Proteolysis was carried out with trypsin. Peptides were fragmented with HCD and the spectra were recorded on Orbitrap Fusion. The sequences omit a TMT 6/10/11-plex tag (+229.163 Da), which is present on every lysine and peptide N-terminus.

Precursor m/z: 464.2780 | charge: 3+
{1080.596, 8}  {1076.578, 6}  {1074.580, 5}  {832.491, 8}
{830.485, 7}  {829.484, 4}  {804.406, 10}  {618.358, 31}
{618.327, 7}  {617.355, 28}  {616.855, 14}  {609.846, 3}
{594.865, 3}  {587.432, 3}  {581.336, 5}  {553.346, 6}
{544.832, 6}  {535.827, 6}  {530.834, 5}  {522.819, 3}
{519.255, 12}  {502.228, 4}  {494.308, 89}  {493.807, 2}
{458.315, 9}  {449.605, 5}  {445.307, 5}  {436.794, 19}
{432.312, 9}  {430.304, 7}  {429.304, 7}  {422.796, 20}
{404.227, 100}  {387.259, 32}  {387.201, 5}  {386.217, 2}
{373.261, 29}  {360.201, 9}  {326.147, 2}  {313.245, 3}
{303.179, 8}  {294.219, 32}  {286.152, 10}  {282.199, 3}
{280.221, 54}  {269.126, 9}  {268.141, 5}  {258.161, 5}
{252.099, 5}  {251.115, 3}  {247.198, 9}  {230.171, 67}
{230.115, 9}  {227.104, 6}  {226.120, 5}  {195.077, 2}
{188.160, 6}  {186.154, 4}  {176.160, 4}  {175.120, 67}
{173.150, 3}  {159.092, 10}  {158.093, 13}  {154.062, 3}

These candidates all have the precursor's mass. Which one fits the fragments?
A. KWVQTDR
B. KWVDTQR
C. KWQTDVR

B fits best. Matching the b and y ions to the spectrum gives 8 for A, 12 for B and 6 for C.

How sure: secure, 99%
Annotated peaks: 404.227: y3, 494.308: b4++, 230.171: cleaved tag, 175.120: y1, 294.219: b1++, 387.259: b2++, 436.794: b3++, 158.093: y1-NH3, 519.255: y4, 286.152: y2-NH3, 159.092: imm(W), 804.406: y6, 230.115: internal TQ, 303.179: y2, 618.327: y5, 544.832: b5++, 535.827: b5-H2O++, 387.201: y3-NH3, 502.228: y4-NH3, 587.432: b1, 386.217: y3-H2O